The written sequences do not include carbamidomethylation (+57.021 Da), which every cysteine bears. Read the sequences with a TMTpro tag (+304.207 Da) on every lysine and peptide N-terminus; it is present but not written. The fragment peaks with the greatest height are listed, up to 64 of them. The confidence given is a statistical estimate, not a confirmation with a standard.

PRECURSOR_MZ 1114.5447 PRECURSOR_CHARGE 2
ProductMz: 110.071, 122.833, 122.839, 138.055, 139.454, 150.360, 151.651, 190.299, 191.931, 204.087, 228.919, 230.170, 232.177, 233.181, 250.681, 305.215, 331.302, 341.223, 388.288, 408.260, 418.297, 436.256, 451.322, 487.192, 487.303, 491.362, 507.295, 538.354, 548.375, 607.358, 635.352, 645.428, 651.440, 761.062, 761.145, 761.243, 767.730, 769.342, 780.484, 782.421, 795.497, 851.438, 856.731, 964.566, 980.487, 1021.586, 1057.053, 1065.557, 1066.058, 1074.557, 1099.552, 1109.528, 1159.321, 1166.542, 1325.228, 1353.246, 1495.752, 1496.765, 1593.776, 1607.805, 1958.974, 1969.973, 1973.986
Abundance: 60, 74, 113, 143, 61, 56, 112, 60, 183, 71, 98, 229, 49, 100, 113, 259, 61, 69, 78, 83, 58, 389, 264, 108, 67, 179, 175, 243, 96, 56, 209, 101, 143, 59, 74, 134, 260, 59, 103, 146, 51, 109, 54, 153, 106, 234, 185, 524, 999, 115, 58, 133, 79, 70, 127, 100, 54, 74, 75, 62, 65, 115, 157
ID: MAQFS[Phospho]EEGPSELSK
Posterior probability: 0.99
Precursor error: +0.9 ppm
Matched intensity: 52%
Bond coverage: 10 of 13
Organism: Mus musculus
Measured neutral mass: 2227.075 Da
Explained peaks: 305.215 whole tag, 408.260 a1, 436.256 b1, 451.322 y1, 507.295 b2, 538.354 y2, 607.358 a3, 635.352 b3, 651.440 y3, 780.484 y4, 782.421 b4, 851.438 b5-H3PO4, 964.566 y6, 980.487 b6-H3PO4, 1021.586 y7, 1065.557 prec-H3PO4++, 1066.058 prec-H3PO4++ isotope, 1109.528 b7-H3PO4, 1166.542 b8-H3PO4, 1495.752 y11-H3PO4, 1496.765 y11-H3PO4 isotope

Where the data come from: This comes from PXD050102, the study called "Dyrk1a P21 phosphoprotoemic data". The material is from Mus musculus. Experimental condition: material: whole brain; time: postnatal day 21; extract: phosphopeptide immunoaffinity enrichment. Digest: trypsin. Note that the data were acquired on Orbitrap Fusion with HCD fragmentation.